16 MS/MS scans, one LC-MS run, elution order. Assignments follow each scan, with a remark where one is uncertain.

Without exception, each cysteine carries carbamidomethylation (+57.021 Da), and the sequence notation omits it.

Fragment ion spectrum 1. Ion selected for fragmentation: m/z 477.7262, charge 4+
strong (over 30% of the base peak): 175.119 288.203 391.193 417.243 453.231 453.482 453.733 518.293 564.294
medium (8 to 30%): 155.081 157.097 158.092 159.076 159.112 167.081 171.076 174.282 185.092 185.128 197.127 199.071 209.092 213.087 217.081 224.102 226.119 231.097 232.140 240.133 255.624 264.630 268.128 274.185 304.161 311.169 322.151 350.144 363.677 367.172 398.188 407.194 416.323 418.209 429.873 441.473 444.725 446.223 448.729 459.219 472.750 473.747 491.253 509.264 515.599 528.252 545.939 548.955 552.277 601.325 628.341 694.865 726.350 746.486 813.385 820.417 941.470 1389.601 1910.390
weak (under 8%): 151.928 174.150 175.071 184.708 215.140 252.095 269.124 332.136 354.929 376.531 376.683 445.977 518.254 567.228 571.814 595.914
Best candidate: S(ph)PTASEKSVKSPTHSER
Match probability: 45%
Other candidates: SPTAS(ph)EKSVKSPTHSER (30%); SPT(ph)ASEKSVKSPTHSER (20%)
Fragment annotation for the leading candidate:
158.092 y1-17
167.081 b2-98
175.119 y1
255.624 y4-18^2
264.630 y4^2
268.128 b3-98
304.161 y2
363.677 y6^2
376.531 y10^3
391.193 y3
398.188 y7-18^2
407.194 y7^2
453.231 prec-98^4
453.482 prec-98^4 isotope
453.733 prec-98^4 2nd isotope
491.253 y13^3
528.252 y4
564.294 y10^2
628.341 y11^2
726.350 y6
813.385 y7
941.470 y8

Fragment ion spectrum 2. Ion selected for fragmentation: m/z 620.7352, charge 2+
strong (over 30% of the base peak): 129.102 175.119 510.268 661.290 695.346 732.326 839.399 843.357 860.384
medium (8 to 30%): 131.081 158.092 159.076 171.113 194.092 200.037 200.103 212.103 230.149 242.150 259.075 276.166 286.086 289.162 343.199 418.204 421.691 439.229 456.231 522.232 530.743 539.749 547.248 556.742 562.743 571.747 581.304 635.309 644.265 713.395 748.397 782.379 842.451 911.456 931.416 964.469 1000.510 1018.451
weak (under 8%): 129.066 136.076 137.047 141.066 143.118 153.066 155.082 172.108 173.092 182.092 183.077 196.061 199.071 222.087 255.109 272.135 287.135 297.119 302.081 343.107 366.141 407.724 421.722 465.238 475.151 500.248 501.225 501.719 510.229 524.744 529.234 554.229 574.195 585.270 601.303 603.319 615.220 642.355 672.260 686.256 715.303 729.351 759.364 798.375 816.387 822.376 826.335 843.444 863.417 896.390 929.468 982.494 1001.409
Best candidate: S(ph)SM(ox)GSNAAYTR
Match probability: 50%
Other candidates: SS(ph)M(ox)GSNAAYTR (50%)
Fragment annotation for the leading candidate:
136.076 Y immonium
158.092 y1-17
175.119 y1
276.166 y2
439.229 y3
510.268 y4
571.747 prec-98^2
581.304 y5
695.346 y6
782.379 y7
822.376 y8-17
839.399 y8

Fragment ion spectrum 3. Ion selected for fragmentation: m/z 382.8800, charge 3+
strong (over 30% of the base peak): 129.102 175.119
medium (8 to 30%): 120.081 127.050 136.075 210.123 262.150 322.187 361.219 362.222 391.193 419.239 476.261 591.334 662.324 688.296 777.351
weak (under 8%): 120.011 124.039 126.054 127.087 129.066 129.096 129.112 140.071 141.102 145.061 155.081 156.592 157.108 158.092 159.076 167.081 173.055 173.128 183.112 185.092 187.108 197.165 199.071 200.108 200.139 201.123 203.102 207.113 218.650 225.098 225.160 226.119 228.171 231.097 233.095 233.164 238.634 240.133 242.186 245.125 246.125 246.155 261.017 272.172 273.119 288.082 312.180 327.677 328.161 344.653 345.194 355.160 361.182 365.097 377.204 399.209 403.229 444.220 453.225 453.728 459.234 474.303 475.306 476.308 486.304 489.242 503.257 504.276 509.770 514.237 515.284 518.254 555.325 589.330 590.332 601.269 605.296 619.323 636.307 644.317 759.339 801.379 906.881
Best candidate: KLKDGEGPFR
Match probability: 99%
Fragment annotation:
120.081 F immonium
129.112 R immonium
157.108 y1-18
158.092 y1-17
175.119 y1
210.123 y3^2
225.160 b2-17
238.634 y4^2
242.186 b2
322.187 y2
327.677 b6-17^2
377.204 prec-17^3
419.239 y3
444.220 y8-18^2
453.225 y8^2
459.234 y4-17
476.261 y4
509.770 y9^2
644.317 y6-18
662.324 y6
759.339 y7-18
777.351 y7

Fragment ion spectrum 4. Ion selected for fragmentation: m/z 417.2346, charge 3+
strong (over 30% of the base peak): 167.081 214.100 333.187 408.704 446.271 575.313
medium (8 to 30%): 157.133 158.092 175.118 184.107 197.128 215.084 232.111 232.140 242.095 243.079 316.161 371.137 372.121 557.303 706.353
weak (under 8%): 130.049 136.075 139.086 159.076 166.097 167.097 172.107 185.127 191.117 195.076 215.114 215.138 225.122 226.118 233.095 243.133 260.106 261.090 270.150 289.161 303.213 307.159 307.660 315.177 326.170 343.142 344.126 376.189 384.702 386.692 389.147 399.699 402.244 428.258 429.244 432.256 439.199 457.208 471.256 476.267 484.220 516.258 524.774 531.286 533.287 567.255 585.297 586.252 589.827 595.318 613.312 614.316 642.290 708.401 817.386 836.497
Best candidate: ALNDKLYEKR
Match probability: 90%
Fragment annotation:
136.075 Y immonium
157.133 a2
158.092 y1-17
175.118 y1
185.127 b2
289.161 y4-18^2
303.213 y2
432.256 y3
476.267 y7^2
524.774 y8-17^2
533.287 y8^2
589.827 y9^2
595.318 y4
708.401 y5
836.497 y6

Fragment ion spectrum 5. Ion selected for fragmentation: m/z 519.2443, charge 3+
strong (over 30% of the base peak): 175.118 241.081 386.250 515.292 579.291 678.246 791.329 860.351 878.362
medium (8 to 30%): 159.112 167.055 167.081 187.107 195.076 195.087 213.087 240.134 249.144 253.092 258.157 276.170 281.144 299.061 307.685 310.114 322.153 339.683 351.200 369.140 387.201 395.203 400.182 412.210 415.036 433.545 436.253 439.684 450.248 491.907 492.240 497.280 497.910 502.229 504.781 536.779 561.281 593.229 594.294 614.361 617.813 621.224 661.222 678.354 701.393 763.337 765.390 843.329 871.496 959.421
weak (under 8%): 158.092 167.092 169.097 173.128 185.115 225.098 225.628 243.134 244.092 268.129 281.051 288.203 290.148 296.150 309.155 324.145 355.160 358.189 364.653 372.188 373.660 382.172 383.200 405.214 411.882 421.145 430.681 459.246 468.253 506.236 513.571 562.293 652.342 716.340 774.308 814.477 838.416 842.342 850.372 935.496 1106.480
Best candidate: (pyro)-QEQDHGLSVEKM(ox)R
Match probability: 99%
Fragment annotation:
158.092 y1-17
159.112 internal SV-28
167.092 internal HG-28
169.097 internal SV-18
175.118 y1
187.107 internal SV
195.087 internal HG
213.087 a2
225.098 internal DH-28
225.628 y3^2
241.081 b2
244.092 internal QD
253.092 internal DH
258.157 y2-64
281.144 y4-18^2
290.148 y4^2
307.685 y5-64^2
310.114 internal DHG
322.153 y2
339.683 y5^2
351.200 y6-64^2
369.140 b3
383.200 y6^2
386.250 y3-64
395.203 internal HGLS
430.681 b8-18^2
436.253 y8-64^2
439.684 b8^2
450.248 y3
459.246 y8-18^2
468.253 y8^2
497.910 prec-64^3
504.781 y9-64^2
513.571 prec-17^3
515.292 y4-64
536.779 y9^2
561.281 y4-18
562.293 y10-64^2
579.291 y4
593.229 a5
594.294 y10^2
614.361 y5-64
621.224 b5
661.222 b6-17
678.246 b6
678.354 y5
701.393 y6-64
763.337 a7
765.390 y6
774.308 b7-17
791.329 b7
814.477 y7-64
850.372 a8
860.351 b8-18
871.496 y8-64
878.362 b8
935.496 y8
959.421 b9-18
1106.480 b10

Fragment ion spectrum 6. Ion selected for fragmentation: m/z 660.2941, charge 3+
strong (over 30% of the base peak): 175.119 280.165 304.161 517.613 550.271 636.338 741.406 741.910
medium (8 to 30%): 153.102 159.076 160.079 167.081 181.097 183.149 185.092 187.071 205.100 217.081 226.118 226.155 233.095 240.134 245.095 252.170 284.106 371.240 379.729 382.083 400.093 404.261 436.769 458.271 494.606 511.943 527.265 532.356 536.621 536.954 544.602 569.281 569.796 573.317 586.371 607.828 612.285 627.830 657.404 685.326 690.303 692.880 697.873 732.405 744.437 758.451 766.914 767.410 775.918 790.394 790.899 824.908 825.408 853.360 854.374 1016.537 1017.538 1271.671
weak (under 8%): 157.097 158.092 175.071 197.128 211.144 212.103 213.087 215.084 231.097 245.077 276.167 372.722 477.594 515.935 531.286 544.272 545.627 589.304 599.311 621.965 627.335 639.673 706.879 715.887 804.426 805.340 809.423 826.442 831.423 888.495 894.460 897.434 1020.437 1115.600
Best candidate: MTS(ph)PIGS(ph)GSEKSAKSPVR
Match probability: 95%
Fragment annotation:
158.092 y1-17
175.119 y1
205.100 a2
215.084 b2-18
233.095 b2
371.240 y3
372.722 y7^2
382.083 b3-18
400.093 b3
436.769 y8^2
458.271 y4
527.265 y15^3
573.317 y11^2
586.371 y5
607.828 y12-98^2
636.338 y13-98^2
657.404 y6
685.326 y13^2
692.880 y14-98^2
741.406 y15-98^2
741.910 y15-98^2 isotope
744.437 y7
790.394 y15^2
790.899 y15^2 isotope
824.908 y16-98^2
825.408 y16-98^2 isotope
1271.671 y13-98

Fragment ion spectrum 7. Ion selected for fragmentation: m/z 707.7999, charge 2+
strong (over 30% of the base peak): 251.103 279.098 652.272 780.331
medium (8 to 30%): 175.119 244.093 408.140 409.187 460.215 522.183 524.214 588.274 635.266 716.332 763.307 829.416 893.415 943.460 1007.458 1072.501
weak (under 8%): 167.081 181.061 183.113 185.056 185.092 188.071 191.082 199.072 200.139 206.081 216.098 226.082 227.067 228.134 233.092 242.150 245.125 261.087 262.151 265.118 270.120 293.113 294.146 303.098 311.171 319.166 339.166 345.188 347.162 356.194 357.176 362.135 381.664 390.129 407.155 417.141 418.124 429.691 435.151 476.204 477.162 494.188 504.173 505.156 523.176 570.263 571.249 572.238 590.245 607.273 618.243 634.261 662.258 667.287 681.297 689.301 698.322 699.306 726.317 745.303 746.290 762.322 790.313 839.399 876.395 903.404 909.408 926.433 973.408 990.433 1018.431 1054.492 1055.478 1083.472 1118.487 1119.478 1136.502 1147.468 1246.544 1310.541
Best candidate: DYENLQQDM(ox)SR
Match probability: 99%
Fragment annotation:
175.119 y1
200.139 internal NL-28
216.098 internal EN-28
226.082 internal EN-18
228.134 internal NL
242.150 internal LQ
244.093 internal EN
245.125 y2-17
251.103 a2
261.087 b2-18
262.151 y2
265.118 internal YE-28
279.098 b2
293.113 internal YE
339.166 internal ENL-18
345.188 y3-64
356.194 internal NLQ
357.176 internal ENL
381.664 y6-18^2
390.129 b3-18
407.155 internal YEN
408.140 b3
409.187 y3
460.215 y4-64
494.188 a4
504.173 b4-18
505.156 b4-17
522.183 b4
524.214 y4
588.274 y5-64
607.273 a5
618.243 b5-17
634.261 y5-18
635.266 b5
652.272 y5
716.332 y6-64
762.322 y6-18
763.307 y6-17
780.331 y6
829.416 y7-64
876.395 y7-17
893.415 y7
943.460 y8-64
990.433 y8-17
1007.458 y8
1072.501 y9-64
1118.487 y9-18
1119.478 y9-17
1136.502 y9

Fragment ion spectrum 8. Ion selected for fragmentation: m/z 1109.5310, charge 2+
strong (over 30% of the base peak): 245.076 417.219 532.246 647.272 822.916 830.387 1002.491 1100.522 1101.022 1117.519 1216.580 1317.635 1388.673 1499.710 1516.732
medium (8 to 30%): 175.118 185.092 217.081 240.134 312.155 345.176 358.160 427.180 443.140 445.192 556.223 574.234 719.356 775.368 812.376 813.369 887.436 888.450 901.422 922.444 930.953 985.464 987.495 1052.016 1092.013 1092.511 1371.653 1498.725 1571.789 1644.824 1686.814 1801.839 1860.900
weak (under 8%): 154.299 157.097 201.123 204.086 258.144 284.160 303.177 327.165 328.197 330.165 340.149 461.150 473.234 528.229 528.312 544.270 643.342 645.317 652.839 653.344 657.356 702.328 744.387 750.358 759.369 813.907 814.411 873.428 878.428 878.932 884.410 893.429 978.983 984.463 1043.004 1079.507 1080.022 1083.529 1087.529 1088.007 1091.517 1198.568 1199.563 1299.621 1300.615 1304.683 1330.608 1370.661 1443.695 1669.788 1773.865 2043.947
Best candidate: DEISEKQATVDNLKDDNQR
Match probability: 99%
Fragment annotation:
175.118 y1
201.123 internal IS
217.081 a2
240.134 internal EK-18
245.076 b2
258.144 internal EK
303.177 y2
327.165 internal SEK-18
328.197 internal KQA
330.165 a3
340.149 b3-18
345.176 internal SEK
358.160 b3
417.219 y3
427.180 b4-18
445.192 b4
473.234 internal SEKQ
532.246 y4
556.223 b5-18
574.234 b5
647.272 y5
702.328 b6
750.358 y13-17^2
775.368 y6
812.376 b7-18
813.907 y14-18^2
814.411 y14-17^2
822.916 y14^2
830.387 b7
873.428 a8
878.428 y15-18^2
878.932 y15-17^2
887.436 y15^2
888.450 y7
901.422 b8
922.444 y16-17^2
930.953 y16^2
978.983 y17-17^2
984.463 b9-18
987.495 y17^2
1043.004 y18-18^2
1052.016 y18^2
1083.529 b10-18
1100.522 prec-18^2
1101.022 prec-17^2
1117.519 y9
1299.621 y11-18
1300.615 y11-17
1317.635 y11
1330.608 b12
1370.661 y12-18
1371.653 y12-17
1388.673 y12
1443.695 b13
1498.725 y13-18
1499.710 y13-17
1516.732 y13
1571.789 b14
1644.824 y14
1669.788 b15-17
1686.814 b15
1773.865 y15
1801.839 b16
1860.900 y16
2043.947 b18

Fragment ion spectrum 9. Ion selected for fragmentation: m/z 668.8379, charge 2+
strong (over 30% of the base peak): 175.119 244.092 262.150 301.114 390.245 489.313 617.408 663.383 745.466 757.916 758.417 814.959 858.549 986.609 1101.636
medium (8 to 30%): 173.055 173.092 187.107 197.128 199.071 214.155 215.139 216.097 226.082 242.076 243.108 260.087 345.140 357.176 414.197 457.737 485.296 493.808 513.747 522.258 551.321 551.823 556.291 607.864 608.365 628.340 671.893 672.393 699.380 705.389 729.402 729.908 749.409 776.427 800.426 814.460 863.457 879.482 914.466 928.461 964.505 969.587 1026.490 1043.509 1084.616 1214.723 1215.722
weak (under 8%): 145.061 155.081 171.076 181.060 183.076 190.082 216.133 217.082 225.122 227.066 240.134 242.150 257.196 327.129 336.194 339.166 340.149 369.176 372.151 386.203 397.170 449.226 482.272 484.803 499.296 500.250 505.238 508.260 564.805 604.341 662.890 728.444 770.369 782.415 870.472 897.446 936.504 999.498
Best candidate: GSDLTSATSLAASR
Match probability: 99%
Fragment annotation:
145.061 b2
175.119 y1
242.076 b3-18
260.087 b3
262.150 y2
499.296 y5-18
604.341 y6
705.389 y7
758.417 y8-18
776.427 y8
863.457 y9
964.505 y10

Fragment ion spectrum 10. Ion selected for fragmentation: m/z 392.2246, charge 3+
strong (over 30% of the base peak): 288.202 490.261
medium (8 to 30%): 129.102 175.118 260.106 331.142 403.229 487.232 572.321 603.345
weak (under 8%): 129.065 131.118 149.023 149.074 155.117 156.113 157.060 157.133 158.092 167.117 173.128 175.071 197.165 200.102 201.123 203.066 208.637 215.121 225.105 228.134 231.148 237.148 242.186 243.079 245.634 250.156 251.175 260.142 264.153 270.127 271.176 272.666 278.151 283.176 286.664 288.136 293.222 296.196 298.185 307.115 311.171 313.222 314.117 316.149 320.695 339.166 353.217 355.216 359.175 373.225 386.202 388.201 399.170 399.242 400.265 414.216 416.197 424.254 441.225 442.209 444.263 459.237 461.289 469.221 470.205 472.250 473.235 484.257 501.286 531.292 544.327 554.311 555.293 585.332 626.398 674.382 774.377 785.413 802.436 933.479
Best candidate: LKMQALSDLR
Match probability: 99%
Fragment annotation:
158.092 y1-17
173.128 internal LS-28
175.071 internal SD-28
175.118 y1
200.102 internal QA
201.123 internal LS
203.066 internal SD
242.186 b2
245.634 y4^2
260.106 internal MQ
260.142 internal KM
271.176 y2-17
278.151 b5-17^2
286.664 b5^2
288.202 y2
316.149 internal LSD
331.142 internal MQA
355.216 b3-18
373.225 b3
386.202 y3-17
388.201 internal KMQ
403.229 y3
459.237 internal KMQA
472.250 y4-18
473.235 y4-17
484.257 b4-17
490.261 y4
501.286 b4
531.292 y9^2
544.327 a5
554.311 b5-18
555.293 b5-17
572.321 b5
585.332 y5-18
603.345 y5
674.382 y6
785.413 y7-17
802.436 y7
933.479 y8

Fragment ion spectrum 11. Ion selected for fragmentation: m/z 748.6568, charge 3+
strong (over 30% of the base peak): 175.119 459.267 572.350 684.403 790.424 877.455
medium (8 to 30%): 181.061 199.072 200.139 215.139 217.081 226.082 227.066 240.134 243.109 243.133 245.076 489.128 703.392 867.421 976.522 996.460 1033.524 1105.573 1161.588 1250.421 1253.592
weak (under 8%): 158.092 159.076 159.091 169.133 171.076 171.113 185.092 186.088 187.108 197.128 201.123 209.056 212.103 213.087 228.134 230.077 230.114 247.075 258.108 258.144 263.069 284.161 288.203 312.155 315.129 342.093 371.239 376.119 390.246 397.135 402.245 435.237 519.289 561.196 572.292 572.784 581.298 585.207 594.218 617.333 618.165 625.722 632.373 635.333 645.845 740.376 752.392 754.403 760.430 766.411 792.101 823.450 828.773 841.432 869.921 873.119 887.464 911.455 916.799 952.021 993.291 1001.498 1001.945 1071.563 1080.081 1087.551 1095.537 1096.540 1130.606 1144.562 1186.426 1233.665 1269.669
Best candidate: EDDM(ox)ENNM(ox)KEVSSMIGNLR
Match probability: 99%
Fragment annotation:
158.092 y1-17
171.113 internal IG
175.119 y1
187.108 internal VS
200.139 internal NL-28
217.081 a2
227.066 b2-18
228.134 internal NL
240.134 internal KE-18
245.076 b2
258.144 internal KE
263.069 internal DM(ox)
288.203 y2
342.093 b3-18
402.245 y3
459.267 y4
489.128 b4-18
561.196 b9-18^2
572.350 y5
617.333 y11^2
618.165 b5-18
625.722 b10-18^2
703.392 y6
790.424 y7
877.455 y8
976.522 y9
993.291 b8-18
1087.551 y10-18
1105.573 y10
1233.665 y11
1250.421 b10-18

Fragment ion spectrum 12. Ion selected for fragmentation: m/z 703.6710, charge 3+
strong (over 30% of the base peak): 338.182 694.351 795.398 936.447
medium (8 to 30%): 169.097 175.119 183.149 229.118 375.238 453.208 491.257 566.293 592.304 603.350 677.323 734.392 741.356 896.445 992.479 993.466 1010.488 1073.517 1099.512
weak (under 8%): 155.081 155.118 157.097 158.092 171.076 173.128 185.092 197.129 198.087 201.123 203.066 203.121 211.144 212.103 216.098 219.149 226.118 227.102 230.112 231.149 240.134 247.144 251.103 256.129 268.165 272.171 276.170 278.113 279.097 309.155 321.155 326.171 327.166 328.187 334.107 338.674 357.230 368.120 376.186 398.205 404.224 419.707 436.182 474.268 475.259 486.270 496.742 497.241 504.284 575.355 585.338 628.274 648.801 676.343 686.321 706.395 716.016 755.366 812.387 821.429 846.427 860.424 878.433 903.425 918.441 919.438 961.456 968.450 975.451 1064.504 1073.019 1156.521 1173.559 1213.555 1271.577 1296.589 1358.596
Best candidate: KFVEVMSDYNTTQIDYR
Match probability: 99%
Fragment annotation:
158.092 y1-17
175.119 y1
198.087 internal NT-18
201.123 internal VE-28
203.066 internal SD
212.103 internal TQ-18
216.098 internal NT
219.149 internal FV-28
229.118 internal VE
230.112 internal TQ
247.144 internal FV
251.103 internal DY-28
276.170 b2
278.113 internal YN
279.097 internal DY
321.155 y2-17
328.187 internal VEV
334.107 internal MSD
338.182 y2
338.674 y5-18^2
357.230 b3-18
375.238 b3
376.186 internal FVE
398.205 y6^2
436.182 y3-17
453.208 y3
486.270 b4-18
496.742 y8-18^2
497.241 y8-18^2 isotope
504.284 b4
566.293 y4
575.355 a5
585.338 b5-18
603.350 b5
648.801 b11-18^2
676.343 y5-18
677.323 y5-17
694.351 y5
706.395 a6
734.392 b6
795.398 y6
821.429 b7
878.433 y7-18
896.445 y7
918.441 b8-18
919.438 b8-18 isotope
936.447 b8
992.479 y8-18
993.466 y8-17
1010.488 y8
1099.512 b9
1156.521 y9-17
1173.559 y9
1213.555 b10
1296.589 b11-18
1358.596 y11-17

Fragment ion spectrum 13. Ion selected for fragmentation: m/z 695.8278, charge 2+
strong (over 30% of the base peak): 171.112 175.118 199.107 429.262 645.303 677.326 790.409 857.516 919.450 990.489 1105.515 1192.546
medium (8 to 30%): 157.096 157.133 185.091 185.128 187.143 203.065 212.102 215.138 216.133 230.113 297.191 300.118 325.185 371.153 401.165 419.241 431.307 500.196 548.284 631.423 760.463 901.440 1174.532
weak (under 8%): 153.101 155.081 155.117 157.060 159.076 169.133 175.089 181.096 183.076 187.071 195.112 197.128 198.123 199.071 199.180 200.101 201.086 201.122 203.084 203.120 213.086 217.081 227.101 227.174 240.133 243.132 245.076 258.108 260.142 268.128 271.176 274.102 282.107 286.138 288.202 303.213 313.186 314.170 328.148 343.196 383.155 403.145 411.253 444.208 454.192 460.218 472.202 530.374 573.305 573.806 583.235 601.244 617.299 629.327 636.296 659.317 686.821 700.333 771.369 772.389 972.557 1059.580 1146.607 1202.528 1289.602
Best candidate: TPSDAELEEMIR
Match probability: 99%
Fragment annotation:
157.096 internal PS-28
159.076 internal DA-28
171.112 a2
175.118 y1
181.096 b2-18
183.076 internal AE-18
185.091 internal PS
187.071 internal DA
199.107 b2
201.086 internal AE
203.065 internal SD
215.138 internal EL-28
243.132 internal EL
268.128 b3-18
271.176 y2-17
274.102 internal SDA
282.107 internal PSD-18
286.138 b3
288.202 y2
300.118 internal PSD
314.170 internal AEL
371.153 internal PSDA
383.155 b4-18
401.165 b4
403.145 internal SDAE
419.241 y3
444.208 a5
454.192 b5-18
472.202 b5
500.196 internal PSDAE
548.284 y4
583.235 b6-18
601.244 b6
636.296 y11-18^2
645.303 y11^2
659.317 y5-18
677.326 y5
686.821 prec-18^2
790.409 y6
901.440 y7-18
919.450 y7
990.489 y8
1105.515 y9
1174.532 y10-18
1192.546 y10
1289.602 y11

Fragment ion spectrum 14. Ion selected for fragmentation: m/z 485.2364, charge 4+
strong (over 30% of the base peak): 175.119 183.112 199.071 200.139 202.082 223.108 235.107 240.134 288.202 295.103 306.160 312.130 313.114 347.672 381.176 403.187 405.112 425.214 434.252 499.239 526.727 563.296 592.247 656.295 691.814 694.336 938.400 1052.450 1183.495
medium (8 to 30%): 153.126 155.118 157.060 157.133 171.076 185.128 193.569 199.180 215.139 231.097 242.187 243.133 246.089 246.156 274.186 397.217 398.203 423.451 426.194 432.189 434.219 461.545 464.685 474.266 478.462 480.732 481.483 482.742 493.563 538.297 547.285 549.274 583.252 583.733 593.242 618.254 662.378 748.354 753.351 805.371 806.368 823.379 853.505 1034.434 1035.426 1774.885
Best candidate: QSNILAKMNDEMEKMR
Match probability: 99%
Fragment annotation:
157.133 internal LA-28
175.119 y1
185.128 internal LA
199.071 b2-17
200.139 internal AK
202.082 internal SN
246.089 internal MN
306.160 y2
312.130 b3-18
313.114 b3-17
347.672 y5^2
403.187 y6-18^2
425.214 b4-18
426.194 b4-17
434.252 y3
461.545 y11^3
480.732 prec-18^4
499.239 y12^3
526.727 y8^2
538.297 b5-18
549.274 b10-18^2
563.296 y4
583.733 y9-17^2
592.247 y9^2
656.295 y10^2
691.814 y11^2
694.336 y5
748.354 y12^2
805.371 y6-18
823.379 y6
938.400 y7
1034.434 y8-18
1035.426 y8-17
1052.450 y8
1183.495 y9

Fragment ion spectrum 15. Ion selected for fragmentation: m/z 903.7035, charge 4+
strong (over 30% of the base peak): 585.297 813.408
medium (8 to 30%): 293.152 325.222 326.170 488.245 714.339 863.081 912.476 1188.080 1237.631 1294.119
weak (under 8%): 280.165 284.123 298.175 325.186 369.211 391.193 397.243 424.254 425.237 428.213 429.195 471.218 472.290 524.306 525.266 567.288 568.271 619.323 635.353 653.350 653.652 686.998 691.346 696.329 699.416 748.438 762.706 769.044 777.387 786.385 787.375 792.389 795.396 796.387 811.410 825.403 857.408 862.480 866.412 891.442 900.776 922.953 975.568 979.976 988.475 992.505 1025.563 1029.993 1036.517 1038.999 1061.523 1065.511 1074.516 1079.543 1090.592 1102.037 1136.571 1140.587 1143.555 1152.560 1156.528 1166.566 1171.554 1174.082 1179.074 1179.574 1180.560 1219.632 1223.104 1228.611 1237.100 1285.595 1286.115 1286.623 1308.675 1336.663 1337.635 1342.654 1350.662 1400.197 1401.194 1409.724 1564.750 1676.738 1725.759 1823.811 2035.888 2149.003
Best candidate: NLPVKFYIDESEEKEHLMTAPDIVVEPPSER
Match probability: 99%
Fragment annotation:
284.123 internal APD
293.152 y5^2
325.186 b3
325.222 internal PVK
326.170 internal PDI
391.193 y3
424.254 b4
425.237 internal PDIV
471.218 y4-17
472.290 internal PVKF
488.245 y4
524.306 internal PDIVV
567.288 y5-18
568.271 y5-17
585.297 y5
619.323 y11^2
635.353 internal PVKFY
653.350 internal PDIVVE
653.652 b16^3
691.346 b17^3
696.329 y6-18
699.416 b6
714.339 y6
748.438 internal PVKFYI
792.389 b20^3
795.396 y7-18
796.387 y7-17
813.408 y7
862.480 b7
863.081 b22^3
900.776 b23^3
912.476 y8
975.568 b8
979.976 b16^2
1025.563 y9
1036.517 b17^2
1090.592 b9
1102.037 b18^2
1140.587 y10
1143.555 b19-18^2
1152.560 b19^2
1179.074 b20-18^2
1179.574 b20-17^2
1188.080 b20^2
1219.632 b10
1237.631 y11
1285.595 b22-17^2
1294.119 b22^2
1308.675 y12
1350.662 b23^2
1400.197 b24^2
1409.724 y13
1564.750 b13

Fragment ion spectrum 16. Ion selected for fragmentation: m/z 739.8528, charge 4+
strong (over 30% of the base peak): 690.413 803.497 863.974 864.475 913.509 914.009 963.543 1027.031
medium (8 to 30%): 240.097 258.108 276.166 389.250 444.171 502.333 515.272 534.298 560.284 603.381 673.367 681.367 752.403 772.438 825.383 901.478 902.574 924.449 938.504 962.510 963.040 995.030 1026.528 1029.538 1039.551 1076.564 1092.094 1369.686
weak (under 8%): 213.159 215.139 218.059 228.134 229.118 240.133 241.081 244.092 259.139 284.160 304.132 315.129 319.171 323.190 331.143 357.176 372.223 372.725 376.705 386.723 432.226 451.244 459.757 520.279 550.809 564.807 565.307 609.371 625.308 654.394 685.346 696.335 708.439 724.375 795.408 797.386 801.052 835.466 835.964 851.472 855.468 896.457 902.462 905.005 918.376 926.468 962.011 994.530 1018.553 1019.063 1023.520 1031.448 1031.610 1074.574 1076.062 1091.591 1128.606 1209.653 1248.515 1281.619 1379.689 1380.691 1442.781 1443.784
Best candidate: ADQEIGMYSHDNIICGITSVAFSKSGR
Match probability: 90%
Fragment annotation:
259.139 y5-17^2
315.129 b3
319.171 y3
376.705 y7^2
444.171 b4
520.279 y10^2
534.298 y5
681.367 y6
685.346 y13^2
752.403 y7
851.472 y8
938.504 y9
1039.551 y10
1209.653 y12
1369.686 y13
Further peaks fit a co-eluting peptide: VGM(ox)KQIVEQVVGARPNEAEVLSTILTR (4+, m/z 739.16): y2 276.166, b3 304.132, y3 389.250, b4 432.226, y4 502.333, b5 560.284, y5 603.381, b6 673.367, y6 690.413, b7 772.438, y7 803.497, b8 901.478, b9 1029.538, y9 1031.610, b10 1128.606, y13 1442.781

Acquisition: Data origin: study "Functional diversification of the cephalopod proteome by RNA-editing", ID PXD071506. Species listed for the study: Homo sapiens and Doryteuthis pealeii. Multi-protease digestion for abundance proteomics, phosphopeptide enrichment, and solvent-shift protein stability assays; LC-MS/MS on an Orbitrap Exploris 480. The protein sample was treated with trypsin for digestion. Mass spectrometer: Orbitrap Exploris 480. Fragmentation method: HCD.